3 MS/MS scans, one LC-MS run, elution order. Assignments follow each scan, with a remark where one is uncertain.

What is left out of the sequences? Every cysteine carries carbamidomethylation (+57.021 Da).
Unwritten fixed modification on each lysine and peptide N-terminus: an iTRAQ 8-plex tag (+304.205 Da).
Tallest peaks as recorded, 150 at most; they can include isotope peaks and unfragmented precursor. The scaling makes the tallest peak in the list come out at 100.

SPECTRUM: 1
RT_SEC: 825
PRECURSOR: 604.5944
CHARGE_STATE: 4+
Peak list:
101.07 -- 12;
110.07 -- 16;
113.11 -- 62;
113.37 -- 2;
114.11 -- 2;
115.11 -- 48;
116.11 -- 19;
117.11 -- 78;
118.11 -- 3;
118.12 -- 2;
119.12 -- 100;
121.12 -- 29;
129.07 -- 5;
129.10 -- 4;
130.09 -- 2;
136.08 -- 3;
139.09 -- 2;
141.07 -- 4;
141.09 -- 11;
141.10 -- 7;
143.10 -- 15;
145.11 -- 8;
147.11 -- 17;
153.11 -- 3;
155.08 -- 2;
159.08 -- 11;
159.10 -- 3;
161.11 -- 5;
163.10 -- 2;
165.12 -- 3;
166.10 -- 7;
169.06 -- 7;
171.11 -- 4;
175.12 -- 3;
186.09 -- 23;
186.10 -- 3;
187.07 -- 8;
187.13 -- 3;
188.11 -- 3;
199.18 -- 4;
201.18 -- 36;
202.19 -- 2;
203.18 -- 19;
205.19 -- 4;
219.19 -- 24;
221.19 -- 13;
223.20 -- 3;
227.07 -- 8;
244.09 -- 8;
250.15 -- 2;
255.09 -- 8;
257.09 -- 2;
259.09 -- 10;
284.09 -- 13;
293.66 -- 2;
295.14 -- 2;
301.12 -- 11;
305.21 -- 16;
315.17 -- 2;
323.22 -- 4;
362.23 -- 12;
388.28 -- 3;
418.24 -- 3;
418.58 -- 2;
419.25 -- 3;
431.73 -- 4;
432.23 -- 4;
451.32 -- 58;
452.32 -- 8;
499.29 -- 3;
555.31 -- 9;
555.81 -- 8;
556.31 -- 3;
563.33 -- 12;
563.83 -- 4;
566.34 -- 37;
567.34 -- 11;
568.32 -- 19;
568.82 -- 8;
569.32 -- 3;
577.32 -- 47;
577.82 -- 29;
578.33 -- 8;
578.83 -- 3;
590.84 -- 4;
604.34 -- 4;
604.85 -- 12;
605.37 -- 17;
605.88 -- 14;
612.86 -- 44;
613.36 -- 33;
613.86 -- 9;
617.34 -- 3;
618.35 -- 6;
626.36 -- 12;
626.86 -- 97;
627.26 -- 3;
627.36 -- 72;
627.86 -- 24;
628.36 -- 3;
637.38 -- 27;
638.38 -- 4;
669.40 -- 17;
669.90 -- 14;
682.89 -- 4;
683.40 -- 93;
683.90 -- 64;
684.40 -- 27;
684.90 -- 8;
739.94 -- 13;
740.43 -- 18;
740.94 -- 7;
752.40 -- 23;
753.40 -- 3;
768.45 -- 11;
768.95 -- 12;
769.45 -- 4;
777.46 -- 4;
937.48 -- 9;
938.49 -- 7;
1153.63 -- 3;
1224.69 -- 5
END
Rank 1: GHSVRPGGTVLLGQDADK
ID confidence: 98%
Molecular formula: C90[13C]14H175N31[15N]2O32 | Intensity explained: 69% | Protein's organism: Ctenopharyngodon idella
Peak identities:
* 101.07 = imm Q
* 110.07 = imm H
* 113.11 = reporter
* 114.11 = reporter
* 115.11 = reporter
* 116.11 = reporter
* 117.11 = reporter
* 118.11 = reporter
* 118.12 = reporter
* 119.12 = reporter
* 121.12 = reporter
* 141.07 = int(GT-H2O)
* 155.08 = int(PG)
* 159.08 = int(GT)
* 171.11 = int(LG)
* 186.09 = int(GQ)
* 187.07 = int(DA)
* 244.09 = int(QD)
* 250.15 = b2++
* 293.66 = b3++
* 305.21 = whole tag
* 362.23 = b1
* 418.24 = b10+++
* 418.58 = b10+++ iso1
* 431.73 = y5-H2O++
* 432.23 = y5-H2O++ iso1
* 451.32 = y1
* 452.32 = y1 iso1
* 499.29 = b2
* 566.34 = y2
* 567.34 = y2 iso1
* 568.32 = b3-H2O
* 569.32 = b3-H2O iso1
* 577.32 = b9++
* 577.82 = b9++ iso1
* 578.33 = b9++ iso2
* 578.83 = b9++ iso3
* 617.34 = b16+++
* 626.86 = b10++
* 627.36 = b10++ iso1
* 627.86 = b10++ iso2
* 628.36 = b10++ iso3
* 637.38 = y3
* 638.38 = y3 iso1
* 683.40 = b11++
* 683.90 = b11++ iso1
* 684.40 = b11++ iso2
* 684.90 = b11++ iso3
* 739.94 = b12++
* 740.43 = b12++ iso1
* 752.40 = y4
* 753.40 = y4 iso1
* 768.45 = b13++
* 768.95 = b13++ iso1
* 769.45 = b13++ iso2
* 937.48 = y6
* 938.49 = y6 iso1
* 1153.63 = b9

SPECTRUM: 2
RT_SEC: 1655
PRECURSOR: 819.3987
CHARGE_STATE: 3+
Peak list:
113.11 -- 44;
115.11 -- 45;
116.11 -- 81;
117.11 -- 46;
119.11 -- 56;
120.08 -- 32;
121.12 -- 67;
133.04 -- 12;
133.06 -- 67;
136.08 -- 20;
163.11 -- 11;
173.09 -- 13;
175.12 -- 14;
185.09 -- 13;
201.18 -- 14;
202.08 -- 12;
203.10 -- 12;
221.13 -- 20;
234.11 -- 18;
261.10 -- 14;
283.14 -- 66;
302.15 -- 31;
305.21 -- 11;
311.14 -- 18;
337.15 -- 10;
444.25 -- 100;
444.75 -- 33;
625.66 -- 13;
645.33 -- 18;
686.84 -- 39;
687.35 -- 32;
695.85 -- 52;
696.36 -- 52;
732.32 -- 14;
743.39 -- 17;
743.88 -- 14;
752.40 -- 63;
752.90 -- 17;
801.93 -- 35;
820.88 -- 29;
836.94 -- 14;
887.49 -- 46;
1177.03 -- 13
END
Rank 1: unknown

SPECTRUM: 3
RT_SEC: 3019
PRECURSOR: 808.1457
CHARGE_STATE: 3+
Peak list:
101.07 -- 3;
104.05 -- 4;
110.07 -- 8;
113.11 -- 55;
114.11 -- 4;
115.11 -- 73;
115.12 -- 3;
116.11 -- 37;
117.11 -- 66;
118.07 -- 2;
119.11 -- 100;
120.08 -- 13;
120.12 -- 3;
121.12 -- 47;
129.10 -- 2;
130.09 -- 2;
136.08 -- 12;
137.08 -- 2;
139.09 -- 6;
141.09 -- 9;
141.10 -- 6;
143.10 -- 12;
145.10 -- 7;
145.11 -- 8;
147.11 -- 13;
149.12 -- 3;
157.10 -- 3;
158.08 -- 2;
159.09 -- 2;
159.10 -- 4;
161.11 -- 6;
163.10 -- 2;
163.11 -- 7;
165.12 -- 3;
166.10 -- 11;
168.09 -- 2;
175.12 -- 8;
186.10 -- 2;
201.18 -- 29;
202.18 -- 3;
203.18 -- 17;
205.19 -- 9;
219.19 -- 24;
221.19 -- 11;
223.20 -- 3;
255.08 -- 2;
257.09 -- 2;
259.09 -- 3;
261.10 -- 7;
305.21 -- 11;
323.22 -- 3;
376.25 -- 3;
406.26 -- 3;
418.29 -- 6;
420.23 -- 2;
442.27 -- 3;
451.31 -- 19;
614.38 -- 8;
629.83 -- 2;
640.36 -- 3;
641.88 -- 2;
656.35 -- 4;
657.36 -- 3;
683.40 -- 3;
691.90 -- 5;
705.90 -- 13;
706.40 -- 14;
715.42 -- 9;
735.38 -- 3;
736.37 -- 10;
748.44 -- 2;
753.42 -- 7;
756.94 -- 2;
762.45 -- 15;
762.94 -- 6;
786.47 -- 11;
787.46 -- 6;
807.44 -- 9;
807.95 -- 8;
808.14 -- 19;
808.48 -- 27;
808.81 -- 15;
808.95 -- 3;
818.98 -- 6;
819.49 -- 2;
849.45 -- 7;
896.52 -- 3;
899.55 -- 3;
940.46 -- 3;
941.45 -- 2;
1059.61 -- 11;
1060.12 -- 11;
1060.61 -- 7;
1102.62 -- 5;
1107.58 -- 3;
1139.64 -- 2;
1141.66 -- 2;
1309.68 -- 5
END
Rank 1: TNSEIKEIIATYK
ID confidence: 99%
Molecular formula: C88[13C]21H184N25[15N]3O32 | Intensity explained: 59% | Protein's organism: Ctenopharyngodon idella
Peak identities:
* 113.11 = reporter
* 114.11 = reporter
* 115.11 = reporter
* 115.12 = reporter
* 116.11 = reporter
* 117.11 = reporter
* 119.11 = reporter
* 120.12 = reporter
* 121.12 = reporter
* 136.08 = imm Y
* 137.08 = imm Y iso1
* 305.21 = whole tag
* 406.26 = b1
* 451.31 = y1
* 614.38 = y2
* 705.90 = b7++
* 706.40 = b7++ iso1
* 715.42 = y3
* 736.37 = b4
* 762.45 = b8++
* 762.94 = b8++ iso1
* 786.47 = y4
* 808.14 = parent+++
* 808.48 = parent+++ iso1
* 818.98 = b9++
* 849.45 = b5
* 896.52 = b11-NH3++
* 899.55 = y5
* 1141.66 = y7

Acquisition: Proteolysis was carried out with trypsin. Instrument | Q Exactive.